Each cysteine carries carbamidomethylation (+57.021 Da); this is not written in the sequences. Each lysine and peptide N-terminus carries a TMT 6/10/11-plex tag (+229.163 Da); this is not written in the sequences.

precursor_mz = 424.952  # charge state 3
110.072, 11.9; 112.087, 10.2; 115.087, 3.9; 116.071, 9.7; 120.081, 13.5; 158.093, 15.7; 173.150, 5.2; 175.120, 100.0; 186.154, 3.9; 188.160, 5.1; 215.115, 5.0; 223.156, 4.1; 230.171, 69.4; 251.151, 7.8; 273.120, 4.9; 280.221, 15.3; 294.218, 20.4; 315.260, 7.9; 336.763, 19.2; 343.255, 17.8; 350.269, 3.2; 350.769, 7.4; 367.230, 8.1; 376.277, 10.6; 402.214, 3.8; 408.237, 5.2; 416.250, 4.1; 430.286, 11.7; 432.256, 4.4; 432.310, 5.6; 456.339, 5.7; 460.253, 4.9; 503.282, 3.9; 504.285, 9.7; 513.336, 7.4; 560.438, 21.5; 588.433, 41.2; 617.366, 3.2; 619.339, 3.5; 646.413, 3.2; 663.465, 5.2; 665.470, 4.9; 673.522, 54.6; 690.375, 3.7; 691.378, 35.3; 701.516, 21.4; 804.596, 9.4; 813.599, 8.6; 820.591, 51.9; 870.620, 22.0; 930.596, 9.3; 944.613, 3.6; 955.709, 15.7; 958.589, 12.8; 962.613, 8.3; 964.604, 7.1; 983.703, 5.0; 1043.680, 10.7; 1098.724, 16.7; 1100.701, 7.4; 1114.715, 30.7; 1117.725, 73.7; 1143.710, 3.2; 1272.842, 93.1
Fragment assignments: 175.120: y1, 460.253: y4, 930.596: y6, 343.255: b1, 456.339: b2, 813.599: b3, 870.620: b4, 983.703: b5, 1098.724: b6, 158.093: y1-NH3, 273.120: y2-NH3, 315.260: a1, 955.709: a5, 1272.842: p, 112.087: imm(R-NH3), 230.171: tag ion
Ranking:
1. LLKGIDR	98%
Molecular formula: C52[13C]8H107N13[15N]2O14 | From protein: Eukaryotic translation initiation factor 3 subunit K (EIF3K, Q9UBQ5) | Residues: 14-20 | Organism: Homo sapiens

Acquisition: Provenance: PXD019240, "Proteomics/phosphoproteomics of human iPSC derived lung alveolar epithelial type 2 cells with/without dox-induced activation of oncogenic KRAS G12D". Organism(s): Homo sapiens. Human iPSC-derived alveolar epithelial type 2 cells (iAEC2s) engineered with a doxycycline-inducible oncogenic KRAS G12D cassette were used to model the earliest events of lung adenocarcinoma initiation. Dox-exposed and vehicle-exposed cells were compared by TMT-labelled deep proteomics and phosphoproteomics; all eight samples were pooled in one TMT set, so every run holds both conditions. Recorded for this sample: strain: iPSC line with NKX2-1 GFP and SFTPC tdTomato reporters; material: iPSC-derived alveolar epithelial type 2 cells; genotype: doxycycline-inducible KRAS G12D in AAVS1; extract: whole proteome; tmt mix: doxycycline vs vehicle. Proteins were proteolysed with trypsin. What were the spectra measured on? Q Exactive HF-X. Charge deconvolution was applied to those fragments whose charge was readable.